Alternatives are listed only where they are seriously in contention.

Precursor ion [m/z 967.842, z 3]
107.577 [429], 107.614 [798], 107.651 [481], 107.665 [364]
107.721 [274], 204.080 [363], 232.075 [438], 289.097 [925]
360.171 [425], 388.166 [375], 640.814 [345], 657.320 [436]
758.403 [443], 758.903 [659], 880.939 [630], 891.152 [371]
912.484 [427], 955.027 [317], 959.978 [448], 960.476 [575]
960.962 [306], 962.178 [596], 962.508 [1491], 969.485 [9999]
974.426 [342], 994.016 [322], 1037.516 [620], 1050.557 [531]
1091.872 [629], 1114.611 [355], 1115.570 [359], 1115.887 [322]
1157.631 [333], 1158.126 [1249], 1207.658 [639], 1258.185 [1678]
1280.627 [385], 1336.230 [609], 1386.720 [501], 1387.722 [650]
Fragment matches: y12 1386.720; y20++ 1157.631; b2 +C(cam)A 232.075; b3 +G 289.097; b4 +V 388.166; b14++ 758.403; a2 204.080; a4 360.171; b14++ 13C 758.903; y12 13C 1387.722
ID: C(cam)AGVTVSKLTLNRN(deam)GLHLPSYSPYPR
Confidence: tentative, 55%
Other possibilities: -
Precursor neutral mass: 2900.504 Da

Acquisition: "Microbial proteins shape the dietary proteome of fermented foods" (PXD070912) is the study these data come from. Sample conditions: material: tempeh; extract: SDS lysate, S-Trap tryptic peptides. Proteolytic enzyme: trypsin. Tandem mass spectra were obtained on Orbitrap Exploris 480 by means of HCD fragmentation.